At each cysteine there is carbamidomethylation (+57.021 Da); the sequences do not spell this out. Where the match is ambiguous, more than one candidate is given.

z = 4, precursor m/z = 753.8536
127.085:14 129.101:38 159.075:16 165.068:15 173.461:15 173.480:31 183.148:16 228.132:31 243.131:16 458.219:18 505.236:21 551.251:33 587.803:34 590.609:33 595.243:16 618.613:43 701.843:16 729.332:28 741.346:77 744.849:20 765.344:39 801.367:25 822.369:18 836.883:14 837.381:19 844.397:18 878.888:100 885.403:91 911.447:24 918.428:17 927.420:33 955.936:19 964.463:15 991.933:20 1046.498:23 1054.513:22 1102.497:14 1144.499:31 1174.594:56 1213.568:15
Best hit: SAEVKEEAAADAAPAAEEKPEENGAAAEEK
Match probability: 90%
Modifications: none
Molecular formula: C124H198N34O53
Theoretical neutral mass: 3011.3843 Da
Intensity explained: 29%
From protein: MARCKS-related-like protein (ROHU_036865, A0A498LYF0)
Position in protein: 117-146
Residues whose order the peaks leave open: S1-A2, E3-A8, A10-D11, A16-K19, P20-K30
Assigned peaks: 129.101 y1-H2O; 159.075 b2; 458.219 b9++; 551.251 b11++; 590.609 y17+++; 801.367 y15++; 836.883 y16++; 837.381 y16++ isotope; 844.397 b8; 885.403 y17++; 1144.499 y11

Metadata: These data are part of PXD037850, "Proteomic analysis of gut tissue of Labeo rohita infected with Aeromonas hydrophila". Material from Labeo rohita was analysed. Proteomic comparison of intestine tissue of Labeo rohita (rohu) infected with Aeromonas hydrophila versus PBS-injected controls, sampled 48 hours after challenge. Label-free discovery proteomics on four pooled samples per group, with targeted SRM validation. Conditions of this sample: material: intestine tissue; treatment: vehicle (PBS injection); time: 48 hours post infection. The enzyme used for digestion was trypsin. Fragmentation: HCD; instrument: Orbitrap Fusion.